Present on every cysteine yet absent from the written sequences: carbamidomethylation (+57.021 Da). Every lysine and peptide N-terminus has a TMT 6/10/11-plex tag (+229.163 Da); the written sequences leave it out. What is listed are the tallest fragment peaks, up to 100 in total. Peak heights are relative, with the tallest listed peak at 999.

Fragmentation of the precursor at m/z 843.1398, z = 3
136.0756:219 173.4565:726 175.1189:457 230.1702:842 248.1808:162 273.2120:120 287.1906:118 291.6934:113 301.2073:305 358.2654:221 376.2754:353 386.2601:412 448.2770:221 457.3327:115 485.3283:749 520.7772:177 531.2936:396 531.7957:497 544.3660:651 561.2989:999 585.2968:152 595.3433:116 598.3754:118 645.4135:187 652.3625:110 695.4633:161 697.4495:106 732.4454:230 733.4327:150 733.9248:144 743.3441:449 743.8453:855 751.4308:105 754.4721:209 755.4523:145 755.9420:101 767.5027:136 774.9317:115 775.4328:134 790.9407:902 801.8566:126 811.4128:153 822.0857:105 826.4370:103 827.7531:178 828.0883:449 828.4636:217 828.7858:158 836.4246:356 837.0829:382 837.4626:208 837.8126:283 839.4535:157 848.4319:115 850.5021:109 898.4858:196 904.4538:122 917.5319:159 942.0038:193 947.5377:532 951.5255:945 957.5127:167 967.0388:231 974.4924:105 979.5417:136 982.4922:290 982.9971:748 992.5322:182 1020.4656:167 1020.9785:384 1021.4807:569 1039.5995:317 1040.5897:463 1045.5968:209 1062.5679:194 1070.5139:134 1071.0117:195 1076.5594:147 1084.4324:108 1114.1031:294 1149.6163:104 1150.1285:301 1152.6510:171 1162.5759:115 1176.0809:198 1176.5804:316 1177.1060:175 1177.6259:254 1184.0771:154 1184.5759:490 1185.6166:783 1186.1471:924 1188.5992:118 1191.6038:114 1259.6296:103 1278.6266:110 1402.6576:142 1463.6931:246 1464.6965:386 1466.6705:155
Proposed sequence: AFFGVVEKEDSQSTPAK
Chance of being right: 99%
Modified residues: only the fixed ones
Molecular formula: C106[13C]12H186N23[15N]3O34
Theoretical neutral mass: 2526.3938 Da
Share of listed intensity explained: 27%
Bonds covered: 14 of 16
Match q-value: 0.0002
Protein: Apoptosis facilitator Bcl-2-like protein 14 (BCL2L14, Q9BZR8)
Explained peaks:
mz,ion
230.1702,whole tag
273.2120,a1
301.2073,b1
358.2654,y1-H2O
376.2754,y1
448.2770,b2
544.3660,y3
595.3433,b3
645.4135,y4
652.3625,b4
732.4454,y5
733.4327,b9 2+
751.4308,b5
774.9317,y10 2+
775.4328,y10 2+ isotope
790.9407,b10 2+
837.4626,precursor-NH3 3+
839.4535,y11 2+
850.5021,b6
898.4858,b12 2+
942.0038,b13 2+
947.5377,y7
967.0388,y14 2+
979.5417,b7
992.5322,b14 2+
1062.5679,y8
1076.5594,b16 2+
1114.1031,y16 2+
1191.6038,y9

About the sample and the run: Source species: Homo sapiens. Recorded for this sample: material: sperm from semen; clinical group: normal. Digest: trypsin. MS instrument: Orbitrap Fusion | fragmentation: HCD.